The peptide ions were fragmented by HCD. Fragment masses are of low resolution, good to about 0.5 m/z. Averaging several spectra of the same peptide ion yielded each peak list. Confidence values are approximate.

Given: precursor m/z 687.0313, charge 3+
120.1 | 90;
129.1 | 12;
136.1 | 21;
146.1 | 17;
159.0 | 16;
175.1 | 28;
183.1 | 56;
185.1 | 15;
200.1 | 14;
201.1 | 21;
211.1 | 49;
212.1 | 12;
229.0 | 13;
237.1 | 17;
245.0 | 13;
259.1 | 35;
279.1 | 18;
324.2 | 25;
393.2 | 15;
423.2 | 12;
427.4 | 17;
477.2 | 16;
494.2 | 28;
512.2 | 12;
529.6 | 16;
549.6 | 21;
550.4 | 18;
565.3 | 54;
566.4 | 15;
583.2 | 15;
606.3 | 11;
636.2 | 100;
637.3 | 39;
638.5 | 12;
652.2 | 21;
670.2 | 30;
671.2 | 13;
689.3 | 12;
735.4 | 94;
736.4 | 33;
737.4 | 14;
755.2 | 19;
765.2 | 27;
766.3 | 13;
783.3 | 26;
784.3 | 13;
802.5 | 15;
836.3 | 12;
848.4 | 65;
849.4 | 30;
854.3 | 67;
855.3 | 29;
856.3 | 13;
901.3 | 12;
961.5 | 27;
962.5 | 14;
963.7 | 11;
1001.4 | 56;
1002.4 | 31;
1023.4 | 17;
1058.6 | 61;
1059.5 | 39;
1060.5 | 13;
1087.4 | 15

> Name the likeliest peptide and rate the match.
VHC[Carbamidomethyl]DASIAFPLLVAATFAR (99%)

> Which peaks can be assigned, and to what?
y1 = 175.1 | y3 = 393.2 | y4 = 494.2 | y5 = 565.3 | y6 = 636.2 | y7 = 735.4 | y8 = 848.4 | y9 = 961.5 | y10 = 1058.6 | y10^2 = 529.6 | b2 = 237.1 | b4 = 512.2 | b5 = 583.2 | b6 = 670.2 | b8 = 854.3 | b9 = 1001.4 | b11^2 = 606.3 | y2-NH3 = 229.0 | y4-NH3 = 477.2 | b6-H2O = 652.2 | b7-H2O = 765.2 | b8-H2O = 836.3 | b7 or b15^2 = 783.3 | immonium F = 120.1 | y5 M+1 = 566.4 | y6 M+1 = 637.3 | b6 M+1 = 671.2 | y7 M+1 = 736.4 | b7-H2O M+1 = 766.3 | y8 M+1 = 849.4 | b8 M+1 = 855.3 | y9 M+1 = 962.5 | b9 M+1 = 1002.4 | y10 M+1 = 1059.5

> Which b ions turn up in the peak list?
b2, b4, b5, b6, b8, b9 and b11.

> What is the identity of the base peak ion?
The signal at m/z 636.2 corresponds to y6, namely the last 6 residues (AATFAR), charge 1+.